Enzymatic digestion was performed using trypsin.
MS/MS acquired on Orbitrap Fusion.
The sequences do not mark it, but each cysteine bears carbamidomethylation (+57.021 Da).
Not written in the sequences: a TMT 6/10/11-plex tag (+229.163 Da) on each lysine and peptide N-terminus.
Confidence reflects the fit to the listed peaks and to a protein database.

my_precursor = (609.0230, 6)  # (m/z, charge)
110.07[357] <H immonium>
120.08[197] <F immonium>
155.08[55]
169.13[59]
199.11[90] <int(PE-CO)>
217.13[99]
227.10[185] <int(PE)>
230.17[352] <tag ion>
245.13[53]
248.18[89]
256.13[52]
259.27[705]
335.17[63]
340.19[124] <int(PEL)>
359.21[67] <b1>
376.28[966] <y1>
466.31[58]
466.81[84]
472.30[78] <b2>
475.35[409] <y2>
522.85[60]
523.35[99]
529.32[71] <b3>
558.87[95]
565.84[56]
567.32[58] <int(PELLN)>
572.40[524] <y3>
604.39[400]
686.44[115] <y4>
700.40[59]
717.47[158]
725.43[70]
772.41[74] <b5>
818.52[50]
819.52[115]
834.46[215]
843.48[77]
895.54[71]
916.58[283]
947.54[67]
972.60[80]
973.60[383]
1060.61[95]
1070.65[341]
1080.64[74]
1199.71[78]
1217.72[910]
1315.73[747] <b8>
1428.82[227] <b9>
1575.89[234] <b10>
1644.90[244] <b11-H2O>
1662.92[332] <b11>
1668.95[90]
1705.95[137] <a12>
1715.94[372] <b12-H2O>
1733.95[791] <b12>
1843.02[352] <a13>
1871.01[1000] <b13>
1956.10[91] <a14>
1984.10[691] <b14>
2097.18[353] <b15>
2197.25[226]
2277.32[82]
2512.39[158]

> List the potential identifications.
ELGQDKADIFSAHLLVLSDPELLNPVK [probable]

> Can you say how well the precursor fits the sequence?
Since the calculated m/z is 609.0197, the error works out to +5.4 ppm.

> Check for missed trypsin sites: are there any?
The count is 1, after K6.